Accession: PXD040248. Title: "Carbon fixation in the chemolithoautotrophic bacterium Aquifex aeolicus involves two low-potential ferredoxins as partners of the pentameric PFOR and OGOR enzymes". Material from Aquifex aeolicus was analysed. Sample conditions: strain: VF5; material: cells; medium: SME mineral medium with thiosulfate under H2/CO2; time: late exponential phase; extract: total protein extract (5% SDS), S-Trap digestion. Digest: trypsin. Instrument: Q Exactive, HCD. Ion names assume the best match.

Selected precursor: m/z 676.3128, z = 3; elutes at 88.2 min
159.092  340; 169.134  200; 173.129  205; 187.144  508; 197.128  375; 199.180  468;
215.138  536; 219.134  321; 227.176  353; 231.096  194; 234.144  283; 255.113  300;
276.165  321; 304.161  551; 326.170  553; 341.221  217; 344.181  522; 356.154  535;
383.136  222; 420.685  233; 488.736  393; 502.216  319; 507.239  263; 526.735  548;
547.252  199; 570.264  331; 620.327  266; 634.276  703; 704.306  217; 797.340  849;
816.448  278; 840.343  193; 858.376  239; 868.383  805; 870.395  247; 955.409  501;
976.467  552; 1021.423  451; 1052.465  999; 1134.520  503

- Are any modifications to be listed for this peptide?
  None.

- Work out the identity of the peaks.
  187.144: a2, 197.128: b2-H2O, 215.138: b2, 231.096: int TE, 304.161: y2, 326.170: b3-H2O, 344.181: b3, 356.154: int PSGN, 526.735: y9^2+, 547.252: y4, 620.327: b5, 634.276: y5, 704.306: y13^2+, 797.340: y6, 868.383: y7, 955.409: y8, 1052.465: y9

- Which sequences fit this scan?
  ITEIYPSGNPSAYSQDER, probability 90%